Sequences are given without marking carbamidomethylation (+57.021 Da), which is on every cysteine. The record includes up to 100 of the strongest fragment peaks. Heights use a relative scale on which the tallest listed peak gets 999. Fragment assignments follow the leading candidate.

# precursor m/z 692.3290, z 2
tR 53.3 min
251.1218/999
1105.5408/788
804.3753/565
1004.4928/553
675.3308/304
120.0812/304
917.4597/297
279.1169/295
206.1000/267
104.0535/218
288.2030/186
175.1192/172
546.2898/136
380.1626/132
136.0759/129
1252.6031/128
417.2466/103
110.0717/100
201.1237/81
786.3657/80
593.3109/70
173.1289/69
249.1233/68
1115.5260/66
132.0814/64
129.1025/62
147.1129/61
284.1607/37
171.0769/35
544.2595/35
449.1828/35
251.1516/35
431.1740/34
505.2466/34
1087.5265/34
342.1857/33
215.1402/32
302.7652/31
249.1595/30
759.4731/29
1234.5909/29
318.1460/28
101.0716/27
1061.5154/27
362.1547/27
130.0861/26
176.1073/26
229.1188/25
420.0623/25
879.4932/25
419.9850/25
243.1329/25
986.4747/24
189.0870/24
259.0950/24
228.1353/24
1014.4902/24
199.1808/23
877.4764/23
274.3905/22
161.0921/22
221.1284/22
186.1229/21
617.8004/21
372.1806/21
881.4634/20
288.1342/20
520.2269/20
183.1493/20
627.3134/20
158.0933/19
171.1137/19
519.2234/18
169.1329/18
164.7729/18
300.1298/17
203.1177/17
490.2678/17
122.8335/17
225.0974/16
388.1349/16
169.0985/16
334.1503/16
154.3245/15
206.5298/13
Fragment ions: 175.1192 y1; 288.2030 y2; 417.2466 y3; 546.2898 y4; 675.3308 y5; 804.3753 y6; 917.4597 y7; 1004.4928 y8; 1105.5408 y9; 1252.6031 y10; 279.1169 b2; 380.1626 b3; 158.0933 y1-NH3; 786.3657 y6-H2O; 986.4747 y8-H2O; 1087.5265 y9-H2O; 1234.5909 y10-H2O; 617.8004 y10-H2O^2+; 362.1547 b3-H2O; 449.1828 b4-H2O; 251.1218 a2; 161.0921 internal-TS-CO; 171.0769 internal-TS-H2O; 173.1289 internal-SL-CO; 189.0870 internal-TS; 201.1237 internal-SL; 215.1402 internal-LE-CO; 221.1284 internal-FT-CO; 243.1329 internal-LE; 249.1233 internal-FT; 259.0950 internal-EE; 372.1806 internal-LEE; 388.1349 internal-EEE; 104.0535 imm M; 120.0812 imm F
Top candidate: MFTSLEEEELR
Match probability: 99%
Modified residues: none | Formula: C59H94N14O22S | Calculated mass: 1382.6388 Da | Intensity explained: 77% | Protein match: Limpet, isoform K (Lmpt, Q7KUQ6) | Observed mass: 1382.643 Da

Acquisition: The sample originates from Drosophila melanogaster. The sample: material: flight muscle. Protease for the digest: trypsin. Instrument and fragmentation method: Q Exactive HF, HCD.